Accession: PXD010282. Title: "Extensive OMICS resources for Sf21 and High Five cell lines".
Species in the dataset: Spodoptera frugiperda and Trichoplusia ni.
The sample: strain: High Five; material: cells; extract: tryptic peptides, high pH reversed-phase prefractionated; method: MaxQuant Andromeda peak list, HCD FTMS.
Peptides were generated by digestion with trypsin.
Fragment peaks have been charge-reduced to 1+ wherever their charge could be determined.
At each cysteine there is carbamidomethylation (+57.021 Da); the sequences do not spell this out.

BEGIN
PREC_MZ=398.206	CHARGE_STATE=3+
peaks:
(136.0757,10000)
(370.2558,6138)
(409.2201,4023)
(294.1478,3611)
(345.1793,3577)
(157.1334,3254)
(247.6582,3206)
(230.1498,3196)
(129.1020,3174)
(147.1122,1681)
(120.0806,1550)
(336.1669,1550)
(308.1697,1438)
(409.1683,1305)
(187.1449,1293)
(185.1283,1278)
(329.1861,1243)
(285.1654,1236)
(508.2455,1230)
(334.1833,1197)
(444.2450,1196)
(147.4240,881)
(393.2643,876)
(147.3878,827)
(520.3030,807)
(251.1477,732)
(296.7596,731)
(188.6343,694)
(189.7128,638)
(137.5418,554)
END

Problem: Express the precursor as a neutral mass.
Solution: 1191.596 Da = 3 × (m/z − 1.00728).

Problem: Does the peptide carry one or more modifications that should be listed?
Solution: The answer is yes: oxidation on M9.

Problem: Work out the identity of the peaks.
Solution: 147.11: y(1) +K | 294.15: y(2) +M[Oxidation] | 409.17: y(3) +D | 508.25: y(4) +V | 409.22: b(4) | 129.10: y(1)-H2O | 230.15: y(2)-CH4SO | 345.18: y(3)-CH4SO | 444.25: y(4)-CH4SO | 334.18: b(3)-H2O | 187.14: a(2) | 308.17: int IHG | 136.08: imm. Y

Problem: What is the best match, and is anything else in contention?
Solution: TIHGIYVDM[Oxidation]K
Chance of being right: 0.99